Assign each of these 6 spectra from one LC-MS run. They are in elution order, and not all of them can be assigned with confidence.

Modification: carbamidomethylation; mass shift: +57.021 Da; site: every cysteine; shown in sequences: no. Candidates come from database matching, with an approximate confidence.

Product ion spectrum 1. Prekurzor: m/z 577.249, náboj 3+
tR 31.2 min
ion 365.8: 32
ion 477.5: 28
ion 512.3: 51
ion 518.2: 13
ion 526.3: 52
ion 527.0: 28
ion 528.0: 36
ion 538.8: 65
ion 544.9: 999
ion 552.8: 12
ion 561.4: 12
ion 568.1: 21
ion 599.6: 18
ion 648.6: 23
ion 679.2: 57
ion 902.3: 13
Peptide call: [Gln->pyro-Glu]-QRS[Phospho]PFPGS[Phospho]PEQTKK (85%)
Peak identities:
ion 365.8: 32 <y6^2+>
ion 477.5: 28 <n/a>
ion 512.3: 51 <n/a>
ion 518.2: 13 <n/a>
ion 526.3: 52 <y9^2+>
ion 527.0: 28 <n/a>
ion 528.0: 36 <n/a>
ion 538.8: 65 <n/a>
ion 544.9: 999 <precursor-H3PO4^3+>
ion 552.8: 12 <n/a>
ion 561.4: 12 <n/a>
ion 568.1: 21 <n/a>
ion 599.6: 18 <n/a>
ion 648.6: 23 <y11^2+>
ion 679.2: 57 <n/a>
ion 902.3: 13 <b8-H3PO4>

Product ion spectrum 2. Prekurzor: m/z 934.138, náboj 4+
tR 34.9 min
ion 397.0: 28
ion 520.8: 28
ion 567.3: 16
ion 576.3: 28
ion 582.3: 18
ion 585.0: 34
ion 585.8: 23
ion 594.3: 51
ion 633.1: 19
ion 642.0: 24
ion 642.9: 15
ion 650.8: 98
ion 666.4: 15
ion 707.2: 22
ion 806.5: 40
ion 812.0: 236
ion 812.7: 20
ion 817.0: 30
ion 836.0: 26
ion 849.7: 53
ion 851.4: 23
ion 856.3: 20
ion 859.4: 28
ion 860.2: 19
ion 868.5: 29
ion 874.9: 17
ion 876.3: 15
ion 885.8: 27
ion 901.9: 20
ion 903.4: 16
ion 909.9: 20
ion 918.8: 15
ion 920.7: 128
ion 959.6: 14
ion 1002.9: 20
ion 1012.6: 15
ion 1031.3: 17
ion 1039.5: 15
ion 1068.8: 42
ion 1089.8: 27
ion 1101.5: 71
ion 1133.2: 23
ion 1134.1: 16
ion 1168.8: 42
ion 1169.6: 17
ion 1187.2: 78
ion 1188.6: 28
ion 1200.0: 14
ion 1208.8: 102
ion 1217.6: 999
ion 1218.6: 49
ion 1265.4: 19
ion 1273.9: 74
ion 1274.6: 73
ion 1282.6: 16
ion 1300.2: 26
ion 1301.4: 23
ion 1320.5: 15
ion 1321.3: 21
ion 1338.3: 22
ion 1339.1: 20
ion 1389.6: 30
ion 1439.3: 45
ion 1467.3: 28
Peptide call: QADVADQQTTELPAENGETENQS[Phospho]PAS[Phospho]EEEKEAK (50%) / QADVADQQTTELPAENGET[Phospho]ENQS[Phospho]PASEEEKEAK (35%) / QADVADQQTTELPAENGET[Phospho]ENQSPAS[Phospho]EEEKEAK (5%)
Peak identities (best match):
ion 397.0: 28 <n/a>
ion 520.8: 28 <n/a>
ion 567.3: 16 <n/a>
ion 576.3: 28 <n/a>
ion 582.3: 18 <n/a>
ion 585.0: 34 <n/a>
ion 585.8: 23 <n/a>
ion 594.3: 51 <n/a>
ion 633.1: 19 <n/a>
ion 642.0: 24 <n/a>
ion 642.9: 15 <n/a>
ion 650.8: 98 <b12^2+>
ion 666.4: 15 <n/a>
ion 707.2: 22 <n/a>
ion 806.5: 40 <n/a>
ion 812.0: 236 <y21^3+>
ion 812.7: 20 <n/a>
ion 817.0: 30 <n/a>
ion 836.0: 26 <n/a>
ion 849.7: 53 <n/a>
ion 851.4: 23 <n/a>
ion 856.3: 20 <n/a>
ion 859.4: 28 <n/a>
ion 860.2: 19 <n/a>
ion 868.5: 29 <y14^2+>
ion 874.9: 17 <n/a>
ion 876.3: 15 <n/a>
ion 885.8: 27 <n/a>
ion 901.9: 20 <n/a>
ion 903.4: 16 <n/a>
ion 909.9: 20 <n/a>
ion 918.8: 15 <n/a>
ion 920.7: 128 <y24-H2O^3+ or y24-NH3^3+>
ion 959.6: 14 <n/a>
ion 1002.9: 20 <n/a>
ion 1012.6: 15 <n/a>
ion 1031.3: 17 <n/a>
ion 1039.5: 15 <n/a>
ion 1068.8: 42 <y18^2+>
ion 1089.8: 27 <n/a>
ion 1101.5: 71 <n/a>
ion 1133.2: 23 <n/a>
ion 1134.1: 16 <n/a>
ion 1168.8: 42 <n/a>
ion 1169.6: 17 <n/a>
ion 1187.2: 78 <n/a>
ion 1188.6: 28 <n/a>
ion 1200.0: 14 <n/a>
ion 1208.8: 102 <y21-H2O^2+>
ion 1217.6: 999 <y21^2+>
ion 1218.6: 49 <n/a>
ion 1265.4: 19 <n/a>
ion 1273.9: 74 <n/a>
ion 1274.6: 73 <n/a>
ion 1282.6: 16 <n/a>
ion 1300.2: 26 <n/a>
ion 1301.4: 23 <n/a>
ion 1320.5: 15 <n/a>
ion 1321.3: 21 <n/a>
ion 1338.3: 22 <n/a>
ion 1339.1: 20 <n/a>
ion 1389.6: 30 <n/a>
ion 1439.3: 45 <n/a>
ion 1467.3: 28 <n/a>

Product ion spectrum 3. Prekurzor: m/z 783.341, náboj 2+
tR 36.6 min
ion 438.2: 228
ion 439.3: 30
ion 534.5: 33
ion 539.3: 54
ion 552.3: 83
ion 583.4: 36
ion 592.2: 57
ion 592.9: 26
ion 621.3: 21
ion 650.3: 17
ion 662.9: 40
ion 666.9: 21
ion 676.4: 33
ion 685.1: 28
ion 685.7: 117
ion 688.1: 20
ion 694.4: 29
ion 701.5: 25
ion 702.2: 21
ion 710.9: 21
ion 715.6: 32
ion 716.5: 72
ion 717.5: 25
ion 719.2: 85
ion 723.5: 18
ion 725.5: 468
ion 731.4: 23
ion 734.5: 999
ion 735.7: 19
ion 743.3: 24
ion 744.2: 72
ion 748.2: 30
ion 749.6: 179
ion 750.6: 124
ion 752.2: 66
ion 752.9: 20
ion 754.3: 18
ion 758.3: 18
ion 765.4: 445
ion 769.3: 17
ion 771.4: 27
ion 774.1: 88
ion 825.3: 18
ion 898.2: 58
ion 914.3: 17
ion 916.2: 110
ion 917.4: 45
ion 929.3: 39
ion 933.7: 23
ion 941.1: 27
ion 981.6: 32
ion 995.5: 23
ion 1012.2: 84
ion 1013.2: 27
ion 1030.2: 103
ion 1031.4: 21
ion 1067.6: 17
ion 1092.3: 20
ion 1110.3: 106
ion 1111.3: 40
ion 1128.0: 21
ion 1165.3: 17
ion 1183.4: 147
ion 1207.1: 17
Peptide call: GSAS[Phospho]PGLS[Phospho]PLTPGHK (60%) / GS[Phospho]ASPGLS[Phospho]PLTPGHK (40%)
Peak identities (best match):
ion 438.2: 228 <y4>
ion 439.3: 30 <n/a>
ion 534.5: 33 <n/a>
ion 539.3: 54 <y5>
ion 552.3: 83 <b7-H3PO4>
ion 583.4: 36 <n/a>
ion 592.2: 57 <n/a>
ion 592.9: 26 <n/a>
ion 621.3: 21 <n/a>
ion 650.3: 17 <n/a>
ion 662.9: 40 <n/a>
ion 666.9: 21 <n/a>
ion 676.4: 33 <n/a>
ion 685.1: 28 <n/a>
ion 685.7: 117 <n/a>
ion 688.1: 20 <n/a>
ion 694.4: 29 <n/a>
ion 701.5: 25 <n/a>
ion 702.2: 21 <n/a>
ion 710.9: 21 <n/a>
ion 715.6: 32 <n/a>
ion 716.5: 72 <n/a>
ion 717.5: 25 <n/a>
ion 719.2: 85 <b8-H3PO4>
ion 723.5: 18 <n/a>
ion 725.5: 468 <n/a>
ion 731.4: 23 <y7-H2O>
ion 734.5: 999 <precursor-H3PO4^2+>
ion 735.7: 19 <n/a>
ion 743.3: 24 <n/a>
ion 744.2: 72 <n/a>
ion 748.2: 30 <n/a>
ion 749.6: 179 <y7>
ion 750.6: 124 <n/a>
ion 752.2: 66 <n/a>
ion 752.9: 20 <n/a>
ion 754.3: 18 <n/a>
ion 758.3: 18 <n/a>
ion 765.4: 445 <n/a>
ion 769.3: 17 <n/a>
ion 771.4: 27 <n/a>
ion 774.1: 88 <precursor-H2O^2+>
ion 825.3: 18 <n/a>
ion 898.2: 58 <n/a>
ion 914.3: 17 <n/a>
ion 916.2: 110 <y8>
ion 917.4: 45 <y8 isotope>
ion 929.3: 39 <b10-H3PO4>
ion 933.7: 23 <n/a>
ion 941.1: 27 <n/a>
ion 981.6: 32 <n/a>
ion 995.5: 23 <n/a>
ion 1012.2: 84 <n/a>
ion 1013.2: 27 <n/a>
ion 1030.2: 103 <b11-H3PO4>
ion 1031.4: 21 <b11-H3PO4 isotope>
ion 1067.6: 17 <n/a>
ion 1092.3: 20 <n/a>
ion 1110.3: 106 <b11-H2O>
ion 1111.3: 40 <b11-H2O isotope>
ion 1128.0: 21 <n/a>
ion 1165.3: 17 <n/a>
ion 1183.4: 147 <y11>
ion 1207.1: 17 <n/a>

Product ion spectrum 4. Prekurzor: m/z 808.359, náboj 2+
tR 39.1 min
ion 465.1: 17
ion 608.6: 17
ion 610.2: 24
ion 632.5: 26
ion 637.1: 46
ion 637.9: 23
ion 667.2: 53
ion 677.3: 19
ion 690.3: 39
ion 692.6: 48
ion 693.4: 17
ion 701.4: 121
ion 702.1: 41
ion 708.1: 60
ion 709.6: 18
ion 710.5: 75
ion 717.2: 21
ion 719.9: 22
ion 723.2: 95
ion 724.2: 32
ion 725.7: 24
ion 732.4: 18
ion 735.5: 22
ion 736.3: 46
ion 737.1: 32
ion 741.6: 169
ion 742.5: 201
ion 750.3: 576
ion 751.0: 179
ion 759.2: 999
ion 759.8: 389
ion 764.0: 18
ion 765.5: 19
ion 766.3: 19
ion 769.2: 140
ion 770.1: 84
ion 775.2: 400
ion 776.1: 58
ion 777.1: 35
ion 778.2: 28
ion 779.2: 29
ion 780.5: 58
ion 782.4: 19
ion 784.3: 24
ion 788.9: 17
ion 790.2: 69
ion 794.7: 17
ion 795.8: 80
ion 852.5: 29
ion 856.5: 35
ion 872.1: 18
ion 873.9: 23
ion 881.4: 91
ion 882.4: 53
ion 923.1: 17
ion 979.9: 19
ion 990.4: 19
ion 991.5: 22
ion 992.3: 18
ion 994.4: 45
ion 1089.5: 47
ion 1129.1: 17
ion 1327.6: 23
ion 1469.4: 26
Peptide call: S[Phospho]SSS[Phospho]LLASPSHIAAK (65%) / S[Phospho]SS[Phospho]SLLASPSHIAAK (10%) / SS[Phospho]SS[Phospho]LLASPSHIAAK (10%)
Peak identities (best match):
ion 465.1: 17 <n/a>
ion 608.6: 17 <n/a>
ion 610.2: 24 <n/a>
ion 632.5: 26 <n/a>
ion 637.1: 46 <b6-H3PO4>
ion 637.9: 23 <n/a>
ion 667.2: 53 <n/a>
ion 677.3: 19 <n/a>
ion 690.3: 39 <n/a>
ion 692.6: 48 <n/a>
ion 693.4: 17 <n/a>
ion 701.4: 121 <n/a>
ion 702.1: 41 <n/a>
ion 708.1: 60 <b7-H3PO4>
ion 709.6: 18 <n/a>
ion 710.5: 75 <n/a>
ion 717.2: 21 <b6-H2O>
ion 719.9: 22 <n/a>
ion 723.2: 95 <y7>
ion 724.2: 32 <y7 isotope>
ion 725.7: 24 <n/a>
ion 732.4: 18 <n/a>
ion 735.5: 22 <n/a>
ion 736.3: 46 <n/a>
ion 737.1: 32 <n/a>
ion 741.6: 169 <n/a>
ion 742.5: 201 <n/a>
ion 750.3: 576 <n/a>
ion 751.0: 179 <n/a>
ion 759.2: 999 <precursor-H3PO4^2+>
ion 759.8: 389 <n/a>
ion 764.0: 18 <n/a>
ion 765.5: 19 <n/a>
ion 766.3: 19 <n/a>
ion 769.2: 140 <n/a>
ion 770.1: 84 <n/a>
ion 775.2: 400 <n/a>
ion 776.1: 58 <n/a>
ion 777.1: 35 <n/a>
ion 778.2: 28 <n/a>
ion 779.2: 29 <n/a>
ion 780.5: 58 <n/a>
ion 782.4: 19 <n/a>
ion 784.3: 24 <n/a>
ion 788.9: 17 <n/a>
ion 790.2: 69 <n/a>
ion 794.7: 17 <n/a>
ion 795.8: 80 <n/a>
ion 852.5: 29 <n/a>
ion 856.5: 35 <n/a>
ion 872.1: 18 <n/a>
ion 873.9: 23 <n/a>
ion 881.4: 91 <y9>
ion 882.4: 53 <y9 isotope>
ion 923.1: 17 <n/a>
ion 979.9: 19 <n/a>
ion 990.4: 19 <n/a>
ion 991.5: 22 <n/a>
ion 992.3: 18 <n/a>
ion 994.4: 45 <y10>
ion 1089.5: 47 <y11-H2O>
ion 1129.1: 17 <n/a>
ion 1327.6: 23 <b12>
ion 1469.4: 26 <b14>

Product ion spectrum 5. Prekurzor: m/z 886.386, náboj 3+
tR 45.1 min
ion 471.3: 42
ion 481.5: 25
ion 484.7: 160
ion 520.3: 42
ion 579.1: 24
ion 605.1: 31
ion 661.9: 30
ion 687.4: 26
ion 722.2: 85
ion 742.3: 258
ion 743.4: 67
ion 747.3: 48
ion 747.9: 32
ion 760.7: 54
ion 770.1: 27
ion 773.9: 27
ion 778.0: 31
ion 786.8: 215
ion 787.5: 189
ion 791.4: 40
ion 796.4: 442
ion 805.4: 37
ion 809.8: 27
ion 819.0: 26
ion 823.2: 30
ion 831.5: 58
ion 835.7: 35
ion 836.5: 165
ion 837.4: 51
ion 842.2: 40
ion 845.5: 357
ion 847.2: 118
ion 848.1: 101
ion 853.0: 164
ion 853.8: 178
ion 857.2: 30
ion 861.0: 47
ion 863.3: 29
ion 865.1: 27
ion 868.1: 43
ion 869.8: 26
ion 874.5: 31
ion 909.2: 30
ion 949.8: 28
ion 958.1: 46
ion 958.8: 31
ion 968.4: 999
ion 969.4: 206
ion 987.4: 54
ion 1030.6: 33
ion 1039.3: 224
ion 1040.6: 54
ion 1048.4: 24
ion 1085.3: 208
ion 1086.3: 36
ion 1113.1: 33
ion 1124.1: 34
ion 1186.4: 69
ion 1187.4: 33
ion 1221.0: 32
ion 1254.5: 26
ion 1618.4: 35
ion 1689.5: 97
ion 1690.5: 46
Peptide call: SRS[Phospho]PVDS[Phospho]PVPASMFAPEPSSPGAAR (70%) / S[Phospho]RSPVDS[Phospho]PVPASMFAPEPSSPGAAR (15%)
Peak identities (best match):
ion 471.3: 42 <y5>
ion 481.5: 25 <n/a>
ion 484.7: 160 <y10^2+ or b8-H2O^2+>
ion 520.3: 42 <y11^2+>
ion 579.1: 24 <n/a>
ion 605.1: 31 <n/a>
ion 661.9: 30 <n/a>
ion 687.4: 26 <b13-H3PO4^2+>
ion 722.2: 85 <b6>
ion 742.3: 258 <y8>
ion 743.4: 67 <y8 isotope>
ion 747.3: 48 <n/a>
ion 747.9: 32 <n/a>
ion 760.7: 54 <b14-H3PO4^2+>
ion 770.1: 27 <n/a>
ion 773.9: 27 <n/a>
ion 778.0: 31 <n/a>
ion 786.8: 215 <y16^2+>
ion 787.5: 189 <n/a>
ion 791.4: 40 <n/a>
ion 796.4: 442 <b15-H3PO4^2+>
ion 805.4: 37 <n/a>
ion 809.8: 27 <b14^2+>
ion 819.0: 26 <n/a>
ion 823.2: 30 <n/a>
ion 831.5: 58 <n/a>
ion 835.7: 35 <n/a>
ion 836.5: 165 <y17^2+ or b15-H2O^2+>
ion 837.4: 51 <n/a>
ion 842.2: 40 <n/a>
ion 845.5: 357 <b15^2+>
ion 847.2: 118 <n/a>
ion 848.1: 101 <n/a>
ion 853.0: 164 <n/a>
ion 853.8: 178 <precursor-H3PO4^3+>
ion 857.2: 30 <n/a>
ion 861.0: 47 <n/a>
ion 863.3: 29 <n/a>
ion 865.1: 27 <n/a>
ion 868.1: 43 <n/a>
ion 869.8: 26 <n/a>
ion 874.5: 31 <n/a>
ion 909.2: 30 <n/a>
ion 949.8: 28 <n/a>
ion 958.1: 46 <n/a>
ion 958.8: 31 <n/a>
ion 968.4: 999 <y10>
ion 969.4: 206 <y10 isotope>
ion 987.4: 54 <b9-H3PO4>
ion 1030.6: 33 <n/a>
ion 1039.3: 224 <y11>
ion 1040.6: 54 <n/a>
ion 1048.4: 24 <n/a>
ion 1085.3: 208 <b9>
ion 1086.3: 36 <b9 isotope>
ion 1113.1: 33 <n/a>
ion 1124.1: 34 <y22^2+>
ion 1186.4: 69 <y12>
ion 1187.4: 33 <y12 isotope>
ion 1221.0: 32 <n/a>
ion 1254.5: 26 <n/a>
ion 1618.4: 35 <n/a>
ion 1689.5: 97 <b15>
ion 1690.5: 46 <b15 isotope>

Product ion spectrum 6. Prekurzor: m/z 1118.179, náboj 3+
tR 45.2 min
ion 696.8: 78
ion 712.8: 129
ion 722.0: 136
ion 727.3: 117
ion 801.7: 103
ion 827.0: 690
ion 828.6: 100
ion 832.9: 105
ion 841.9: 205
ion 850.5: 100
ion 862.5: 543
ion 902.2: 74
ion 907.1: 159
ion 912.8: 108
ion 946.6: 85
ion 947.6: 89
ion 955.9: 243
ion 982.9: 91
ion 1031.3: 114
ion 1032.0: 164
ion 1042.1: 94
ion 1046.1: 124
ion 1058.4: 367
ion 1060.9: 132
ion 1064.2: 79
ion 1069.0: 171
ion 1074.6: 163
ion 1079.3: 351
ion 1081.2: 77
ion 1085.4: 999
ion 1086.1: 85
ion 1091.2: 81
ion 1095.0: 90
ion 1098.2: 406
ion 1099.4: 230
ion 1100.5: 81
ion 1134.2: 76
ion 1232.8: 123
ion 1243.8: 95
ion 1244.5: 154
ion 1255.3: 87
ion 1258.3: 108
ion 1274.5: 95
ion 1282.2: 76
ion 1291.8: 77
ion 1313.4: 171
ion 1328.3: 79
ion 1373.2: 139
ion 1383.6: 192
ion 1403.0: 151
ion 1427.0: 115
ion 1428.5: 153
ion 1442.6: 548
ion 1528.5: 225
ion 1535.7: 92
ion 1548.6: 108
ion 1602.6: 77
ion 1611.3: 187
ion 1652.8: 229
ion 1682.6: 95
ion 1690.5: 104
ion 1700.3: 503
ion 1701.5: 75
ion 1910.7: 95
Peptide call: LDGETASDSES[Phospho]RAETAPLPTSVDDTPEVLNR (50%) / LDGETAS[Phospho]DSESRAETAPLPTSVDDTPEVLNR (20%) / LDGETASDS[Phospho]ESRAETAPLPTSVDDTPEVLNR (20%)
Peak identities (best match):
ion 696.8: 78 <n/a>
ion 712.8: 129 <n/a>
ion 722.0: 136 <y13^2+ or y20-H2O^3+>
ion 727.3: 117 <y6>
ion 801.7: 103 <b16-H3PO4^2+>
ion 827.0: 690 <y15^2+>
ion 828.6: 100 <n/a>
ion 832.9: 105 <n/a>
ion 841.9: 205 <b16-H2O^2+>
ion 850.5: 100 <b17-H3PO4^2+>
ion 862.5: 543 <y16^2+>
ion 902.2: 74 <n/a>
ion 907.1: 159 <b18-H3PO4^2+>
ion 912.8: 108 <y17^2+>
ion 946.6: 85 <n/a>
ion 947.6: 89 <n/a>
ion 955.9: 243 <b18^2+ or b19-H3PO4^2+>
ion 982.9: 91 <n/a>
ion 1031.3: 114 <n/a>
ion 1032.0: 164 <n/a>
ion 1042.1: 94 <y29^3+>
ion 1046.1: 124 <b20-H2O^2+>
ion 1058.4: 367 <y9>
ion 1060.9: 132 <n/a>
ion 1064.2: 79 <n/a>
ion 1069.0: 171 <n/a>
ion 1074.6: 163 <n/a>
ion 1079.3: 351 <n/a>
ion 1081.2: 77 <n/a>
ion 1085.4: 999 <precursor-H3PO4^3+>
ion 1086.1: 85 <n/a>
ion 1091.2: 81 <y20^2+>
ion 1095.0: 90 <n/a>
ion 1098.2: 406 <b21^2+>
ion 1099.4: 230 <n/a>
ion 1100.5: 81 <n/a>
ion 1134.2: 76 <n/a>
ion 1232.8: 123 <n/a>
ion 1243.8: 95 <n/a>
ion 1244.5: 154 <y11>
ion 1255.3: 87 <n/a>
ion 1258.3: 108 <n/a>
ion 1274.5: 95 <n/a>
ion 1282.2: 76 <n/a>
ion 1291.8: 77 <n/a>
ion 1313.4: 171 <b25^2+ or b26-H3PO4^2+>
ion 1328.3: 79 <b12>
ion 1373.2: 139 <n/a>
ion 1383.6: 192 <y25^2+>
ion 1403.0: 151 <n/a>
ion 1427.0: 115 <b27^2+ or b28-H3PO4^2+>
ion 1428.5: 153 <n/a>
ion 1442.6: 548 <y13>
ion 1528.5: 225 <b14>
ion 1535.7: 92 <n/a>
ion 1548.6: 108 <n/a>
ion 1602.6: 77 <b16-H3PO4>
ion 1611.3: 187 <y30-H2O^2+>
ion 1652.8: 229 <y15>
ion 1682.6: 95 <b16-H2O>
ion 1690.5: 104 <n/a>
ion 1700.3: 503 <n/a>
ion 1701.5: 75 <n/a>
ion 1910.7: 95 <b18>

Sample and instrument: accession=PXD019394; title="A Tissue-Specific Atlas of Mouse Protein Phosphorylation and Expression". The sample was obtained from Mus musculus. Recorded for this sample: run type: fraction series; material: testis; extract: phosphopeptides, SCX-IMAC enrichment; fraction: 5. Digestion: trypsin. Spectra from LTQ Orbitrap, fragmentation method CID. Fragment masses are of low resolution, good to about 0.5 m/z.